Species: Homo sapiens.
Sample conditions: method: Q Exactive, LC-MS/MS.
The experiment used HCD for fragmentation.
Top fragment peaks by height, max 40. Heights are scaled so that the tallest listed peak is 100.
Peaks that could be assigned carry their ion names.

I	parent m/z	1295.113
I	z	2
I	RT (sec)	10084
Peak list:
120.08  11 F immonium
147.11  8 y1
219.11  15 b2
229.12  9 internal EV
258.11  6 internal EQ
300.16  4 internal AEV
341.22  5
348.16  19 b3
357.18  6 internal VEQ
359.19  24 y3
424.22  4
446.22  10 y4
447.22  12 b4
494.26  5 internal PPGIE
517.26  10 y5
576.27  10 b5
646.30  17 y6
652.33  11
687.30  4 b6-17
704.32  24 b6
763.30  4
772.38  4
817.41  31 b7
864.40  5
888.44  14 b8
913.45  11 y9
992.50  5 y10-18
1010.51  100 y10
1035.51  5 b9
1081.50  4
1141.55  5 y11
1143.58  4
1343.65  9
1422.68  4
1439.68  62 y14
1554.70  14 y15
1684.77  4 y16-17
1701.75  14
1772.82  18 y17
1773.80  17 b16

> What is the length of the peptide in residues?
The peptide is 24 residues long.

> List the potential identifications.
FAEVEQIAFDPSNMPPGIEASPDK (0.99)

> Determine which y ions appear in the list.
y1, y3, y4, y5, y6, y9, y10, y11, y14, y15 and y17.

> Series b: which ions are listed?
b2, b3, b4, b5, b6, b7, b8, b9 and b16.

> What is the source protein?
Catalase (CAT, P04040), residues 326 to 349.